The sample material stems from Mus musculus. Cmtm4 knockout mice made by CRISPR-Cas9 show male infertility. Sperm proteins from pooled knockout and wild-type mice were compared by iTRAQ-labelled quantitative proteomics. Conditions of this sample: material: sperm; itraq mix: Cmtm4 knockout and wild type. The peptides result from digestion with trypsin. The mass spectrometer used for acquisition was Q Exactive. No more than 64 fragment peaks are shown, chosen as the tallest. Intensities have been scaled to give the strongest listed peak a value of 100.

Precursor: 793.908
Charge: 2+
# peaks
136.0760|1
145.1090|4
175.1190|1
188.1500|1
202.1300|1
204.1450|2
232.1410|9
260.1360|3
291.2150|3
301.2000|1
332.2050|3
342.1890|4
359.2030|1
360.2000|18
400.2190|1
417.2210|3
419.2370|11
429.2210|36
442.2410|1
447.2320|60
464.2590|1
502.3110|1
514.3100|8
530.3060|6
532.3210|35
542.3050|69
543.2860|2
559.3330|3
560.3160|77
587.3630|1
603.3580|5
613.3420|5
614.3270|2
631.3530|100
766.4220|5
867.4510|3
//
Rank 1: [iTRAQ4plex]-DVTPYPGMYQK[iTRAQ4plex]
Estimated confidence: 0.65
Other candidates: [iTRAQ4plex]-DARHSGSEASGPK[iTRAQ4plex] [0.10]
The fragments do not clearly separate these candidates.
Identified fragments (top candidate): [(136.0760, "immonium Y"), (145.1090, "tag ion"), (232.1410, "a1"), (260.1360, "b1"), (291.2150, "y1"), (359.2030, "b2"), (442.2410, "b3-H2O"), (867.4510, "y6")]